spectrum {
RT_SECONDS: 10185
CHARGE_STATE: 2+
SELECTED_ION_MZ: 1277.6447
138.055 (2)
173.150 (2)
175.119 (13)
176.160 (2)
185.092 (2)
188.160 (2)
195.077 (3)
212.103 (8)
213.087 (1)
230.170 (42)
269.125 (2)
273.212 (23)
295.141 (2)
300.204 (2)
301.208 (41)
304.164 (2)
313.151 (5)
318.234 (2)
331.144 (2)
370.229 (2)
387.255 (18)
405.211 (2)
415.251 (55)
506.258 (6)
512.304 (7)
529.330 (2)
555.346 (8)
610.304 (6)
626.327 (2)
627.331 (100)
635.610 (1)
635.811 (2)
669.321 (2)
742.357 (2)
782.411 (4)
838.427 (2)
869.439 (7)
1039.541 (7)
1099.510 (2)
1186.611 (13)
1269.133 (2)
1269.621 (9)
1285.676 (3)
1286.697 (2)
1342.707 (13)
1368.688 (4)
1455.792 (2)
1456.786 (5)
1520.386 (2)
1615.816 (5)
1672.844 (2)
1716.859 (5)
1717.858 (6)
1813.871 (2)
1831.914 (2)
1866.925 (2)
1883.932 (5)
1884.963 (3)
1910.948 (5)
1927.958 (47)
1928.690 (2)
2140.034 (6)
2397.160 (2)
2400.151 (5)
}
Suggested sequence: (tmt)-ANPDPNTC(cam)LGVFGLSLYTTER
Confidence in the match: 99%
Molecular formula: C109[13C]4H177N28[15N]O36S
Cleavages seen: 18 of 20
Order not fixed by the main ion series: P5-N6, G13-L14
Peaks accounted for: 175.119 [y1], 185.092 [internal-PD-28], 212.103 [internal-NP], 213.087 [internal-PD], 230.170 [tag ion], 273.212 [a1], 295.141 [internal-PNT-18], 301.208 [b1], 304.164 [y2], 313.151 [internal-PNT], 331.144 [internal-C(cam)LG], 387.255 [a2], 405.211 [y3], 415.251 [b2], 506.258 [y4], 512.304 [b3], 610.304 [b4-17], 627.331 [b4], 669.321 [y5], 782.411 [y6], 838.427 [b6], 869.439 [y7], 1039.541 [y9], 1099.510 [b8], 1186.611 [y10], 1269.133 [prec-17^2], 1269.621 [b10], 1285.676 [y11], 1342.707 [y12], 1368.688 [b11], 1455.792 [y13], 1615.816 [y14], 1716.859 [y15], 1717.858 [y15+i], 1813.871 [y16-17], 1910.948 [y17-17], 1927.958 [y17], 2140.034 [y19]

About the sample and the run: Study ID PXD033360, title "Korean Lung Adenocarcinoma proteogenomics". Origin (species): Homo sapiens. Recorded for this sample: material: lung tissue; clinical group: never-smoker lung adenocarcinoma without EGFR or ALK alteration; extract: tryptic peptides, high-pH reversed-phase fraction, global proteome; fraction: 4. Enzymatic digestion was performed using trypsin. The mass spectrometer used was Q Exactive, with HCD as the fragmentation method.